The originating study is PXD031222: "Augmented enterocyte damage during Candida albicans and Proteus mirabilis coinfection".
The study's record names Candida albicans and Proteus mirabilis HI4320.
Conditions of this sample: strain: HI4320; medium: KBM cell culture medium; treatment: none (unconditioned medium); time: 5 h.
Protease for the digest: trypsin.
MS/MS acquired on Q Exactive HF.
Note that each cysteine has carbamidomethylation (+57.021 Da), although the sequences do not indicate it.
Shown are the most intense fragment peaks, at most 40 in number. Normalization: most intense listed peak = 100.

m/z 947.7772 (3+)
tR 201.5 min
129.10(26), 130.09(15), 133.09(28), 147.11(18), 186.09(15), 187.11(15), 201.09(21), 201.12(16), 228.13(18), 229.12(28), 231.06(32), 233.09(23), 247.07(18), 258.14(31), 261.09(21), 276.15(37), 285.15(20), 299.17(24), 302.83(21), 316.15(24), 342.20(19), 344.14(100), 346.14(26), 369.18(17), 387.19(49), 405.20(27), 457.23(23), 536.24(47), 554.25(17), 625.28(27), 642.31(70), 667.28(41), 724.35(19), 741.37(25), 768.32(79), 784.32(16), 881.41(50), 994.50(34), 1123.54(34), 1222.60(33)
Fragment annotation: y1-H2O+ 129.10, y1-NH3+ 130.09, y1+ 147.11, int(NA) 186.09, int(SV) 187.11, int(AE) 201.09, int(DI-CO) 201.12, int(LN) 228.13, int(DI) 229.12, b2+ 231.06, int(TM) 233.09, y2-H2O+ 258.14, int(EM) 261.09, y2+ 276.15, int(NAV) 285.15, int(LNA) 299.17, a3+ 316.15, int(DIL) 342.20, b3+ 344.14, y3-H2O+ 387.19, y3+ 405.20, b4+ 457.23, y4+ 536.24, b5-NH3+ 554.25, b6-NH3+ 625.28, b6+ 642.31, y5+ 667.28, b7-NH3+ 724.35, b7+ 741.37, y6+ 768.32, y7+ 881.41, y8+ 994.50, y9+ 1123.54, y10+ 1222.60
Candidate: DDILNAVAEMSVM[Oxidation]DVVELITMMEEK
Estimated probability: 0.50
Next best: DDILNAVAEM[Oxidation]SVMDVVELITMMEEK (prob. 0.45)
Positional isomers that this scan does not fully resolve.
Protein: Large ribosomal subunit protein bL12 (rplL, B4EYV0); Location: 6-30